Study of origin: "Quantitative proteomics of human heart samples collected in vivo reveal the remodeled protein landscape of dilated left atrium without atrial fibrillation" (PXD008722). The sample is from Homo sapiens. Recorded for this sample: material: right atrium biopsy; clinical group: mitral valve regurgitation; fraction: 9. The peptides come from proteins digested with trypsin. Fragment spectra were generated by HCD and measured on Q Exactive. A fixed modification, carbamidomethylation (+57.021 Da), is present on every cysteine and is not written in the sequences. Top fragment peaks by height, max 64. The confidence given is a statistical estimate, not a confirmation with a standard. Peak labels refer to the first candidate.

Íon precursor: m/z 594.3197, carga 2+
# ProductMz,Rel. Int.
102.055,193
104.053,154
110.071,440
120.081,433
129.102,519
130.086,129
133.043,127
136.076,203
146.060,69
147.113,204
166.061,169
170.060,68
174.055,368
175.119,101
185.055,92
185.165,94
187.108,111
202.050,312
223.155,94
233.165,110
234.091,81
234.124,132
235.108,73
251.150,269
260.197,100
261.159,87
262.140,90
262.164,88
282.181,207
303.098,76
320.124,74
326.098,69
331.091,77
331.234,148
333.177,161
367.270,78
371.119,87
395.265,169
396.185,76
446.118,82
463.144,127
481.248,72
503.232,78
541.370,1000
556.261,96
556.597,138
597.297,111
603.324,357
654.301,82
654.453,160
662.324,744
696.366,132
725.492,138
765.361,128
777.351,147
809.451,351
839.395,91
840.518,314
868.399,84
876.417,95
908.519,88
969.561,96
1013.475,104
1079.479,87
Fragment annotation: 102.055 (imm E), 129.102 (y1-H2O), 130.086 (y1-NH3), 147.113 (y1), 260.197 (y2), 282.181 (int. AIP), 320.124 (a2), 331.234 (y3), 395.265 (int. AIPL), 463.144 (b3), 541.370 (y5), 654.453 (y6), 725.492 (y7), 839.395 (b7-H2O), 840.518 (y8), 969.561 (y9)
Proposed peptides:
1. W(+31.99)EDAIPLALK - 90%
Chemical formula: C55H86N12O17
Theoretical neutral mass: 1186.6234 Da
Source protein: Leukotriene A-4 hydrolase (LTA4H, P09960)
Position in protein: 548-557
Species: Homo sapiens
Precursor neutral mass: 1186.625 Da